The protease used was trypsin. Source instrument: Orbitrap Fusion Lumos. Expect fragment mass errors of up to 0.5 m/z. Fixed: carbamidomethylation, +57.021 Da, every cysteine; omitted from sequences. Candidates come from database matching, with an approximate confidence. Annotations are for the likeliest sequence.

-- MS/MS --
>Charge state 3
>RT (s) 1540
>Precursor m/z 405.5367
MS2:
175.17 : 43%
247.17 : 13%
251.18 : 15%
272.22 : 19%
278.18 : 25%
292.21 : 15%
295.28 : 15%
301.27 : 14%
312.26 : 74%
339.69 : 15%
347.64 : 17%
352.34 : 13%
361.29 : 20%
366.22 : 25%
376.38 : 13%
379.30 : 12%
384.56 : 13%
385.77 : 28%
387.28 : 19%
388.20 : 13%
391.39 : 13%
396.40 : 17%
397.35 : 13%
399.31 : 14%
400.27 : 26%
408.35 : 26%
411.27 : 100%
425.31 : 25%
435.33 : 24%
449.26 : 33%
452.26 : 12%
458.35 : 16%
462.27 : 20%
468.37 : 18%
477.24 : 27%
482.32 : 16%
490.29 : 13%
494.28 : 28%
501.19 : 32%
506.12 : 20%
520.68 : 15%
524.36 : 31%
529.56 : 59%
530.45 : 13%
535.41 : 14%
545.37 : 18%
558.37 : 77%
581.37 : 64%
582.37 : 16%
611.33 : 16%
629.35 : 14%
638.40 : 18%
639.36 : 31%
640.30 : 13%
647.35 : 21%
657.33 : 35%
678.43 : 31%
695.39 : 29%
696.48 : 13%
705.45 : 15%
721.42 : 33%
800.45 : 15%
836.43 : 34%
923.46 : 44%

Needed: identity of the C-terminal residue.
R = arginine.

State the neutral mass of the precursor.
It is 1213.588 Da, since (m/z − 1.00728) × 3 gives that value.

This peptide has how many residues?
Number of residues: 9.

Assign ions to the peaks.
175.17 [y1+] | 292.21 [b2+] | 312.26 [y2+] | 361.29 [y5++ or b3-H2O+] | 379.30 [b3+] | 411.27 [y3+] | 452.26 [b7++] | 462.27 [y7++] | 494.28 [b4+] | 558.37 [y4+] | 639.36 [b5-H2O+] | 640.30 [b5-H2O+ 13C] | 657.33 [b5+] | 721.42 [y5+] | 836.43 [y6+] | 923.46 [y7+]

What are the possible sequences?
KYSDYFVHR
Estimated probability: 99%
Alternatives: none found

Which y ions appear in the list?
y1, y2, y3, y4, y5, y6 and y7.

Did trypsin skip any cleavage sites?
Cleavage was missed after K1, for a total of 1.